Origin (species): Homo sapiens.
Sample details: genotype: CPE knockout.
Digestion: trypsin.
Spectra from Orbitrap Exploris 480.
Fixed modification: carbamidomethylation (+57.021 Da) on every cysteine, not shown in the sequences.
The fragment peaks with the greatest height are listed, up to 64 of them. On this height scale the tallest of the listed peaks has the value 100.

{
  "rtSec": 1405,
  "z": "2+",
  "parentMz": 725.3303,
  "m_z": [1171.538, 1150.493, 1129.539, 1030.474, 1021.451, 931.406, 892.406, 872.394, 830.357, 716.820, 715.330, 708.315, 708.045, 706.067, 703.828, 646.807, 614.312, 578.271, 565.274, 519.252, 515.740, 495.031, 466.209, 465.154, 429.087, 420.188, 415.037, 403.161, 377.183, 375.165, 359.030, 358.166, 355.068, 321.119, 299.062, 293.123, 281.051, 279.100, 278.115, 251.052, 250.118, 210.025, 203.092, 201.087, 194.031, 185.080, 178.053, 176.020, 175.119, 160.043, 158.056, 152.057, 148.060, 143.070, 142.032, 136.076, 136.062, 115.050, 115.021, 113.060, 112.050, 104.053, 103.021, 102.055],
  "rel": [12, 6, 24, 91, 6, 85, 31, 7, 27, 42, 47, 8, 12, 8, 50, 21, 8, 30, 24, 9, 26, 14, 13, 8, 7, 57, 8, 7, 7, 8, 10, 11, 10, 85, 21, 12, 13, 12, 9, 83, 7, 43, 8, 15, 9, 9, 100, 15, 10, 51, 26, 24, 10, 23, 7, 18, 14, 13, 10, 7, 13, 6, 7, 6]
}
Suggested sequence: (carb)-NYVVTDHGSCVR
Probability correct: 80%
Competing matches: none of these (confidence 20%)
Measured neutral mass: 1448.646 Da
Interpreted peaks: immonium Y 136.076, b1+ 158.056, y1+ 175.119, a2+ 293.123, b2+ 321.119, y6++ 358.166, b3-NH3+ 403.161, b3+ 420.188, y8++ 466.209, y9++ 515.740, b4+ 519.252, y10++ 565.274, y5+ 578.271, y11++ 646.807, y6+ 715.330, parent-NH3++ 716.820, y7+ 830.357, b7+ 872.394, y8+ 931.406, y9+ 1030.474, y10+ 1129.539